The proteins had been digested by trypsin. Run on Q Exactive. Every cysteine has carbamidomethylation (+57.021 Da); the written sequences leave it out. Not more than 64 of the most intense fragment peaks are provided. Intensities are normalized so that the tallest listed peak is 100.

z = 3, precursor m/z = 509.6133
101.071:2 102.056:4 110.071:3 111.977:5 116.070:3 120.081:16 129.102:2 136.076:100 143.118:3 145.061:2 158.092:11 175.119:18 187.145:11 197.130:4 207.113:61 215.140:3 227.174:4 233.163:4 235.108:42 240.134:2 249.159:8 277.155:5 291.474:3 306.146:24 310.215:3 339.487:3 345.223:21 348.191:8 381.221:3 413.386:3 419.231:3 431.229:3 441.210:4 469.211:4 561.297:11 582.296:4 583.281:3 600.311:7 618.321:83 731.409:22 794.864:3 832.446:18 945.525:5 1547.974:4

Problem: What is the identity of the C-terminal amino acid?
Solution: It is arginine (R).

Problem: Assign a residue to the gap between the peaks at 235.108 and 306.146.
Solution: A difference of 71.038 is observed; it matches alanine (A), residue mass 71.037.

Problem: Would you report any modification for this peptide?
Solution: None to report.

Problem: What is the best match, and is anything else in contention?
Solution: AYAYILTLGSEGIR (99%)

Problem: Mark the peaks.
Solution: 136.076 immonium Y, 618.321 y6, 207.113 a2, 235.108 b2, 306.146 b3, 731.409 y7, 345.223 y3, 175.119 y1, 832.446 y8, 561.297 y5, 158.092 y1-NH3, 187.145 internal LT-CO, 348.191 internal AYI, 249.159 internal YI-CO, 600.311 y6-H2O, 945.525 y9, 277.155 internal YI, 582.296 b5, 227.174 internal IL, 469.211 b4, 441.210 a4, 102.056 immonium E, 197.130 internal LT-H2O, 215.140 internal LT, 145.061 internal GS

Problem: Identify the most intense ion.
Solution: m/z 136.076 = immonium Y; the immonium ion of tyrosine.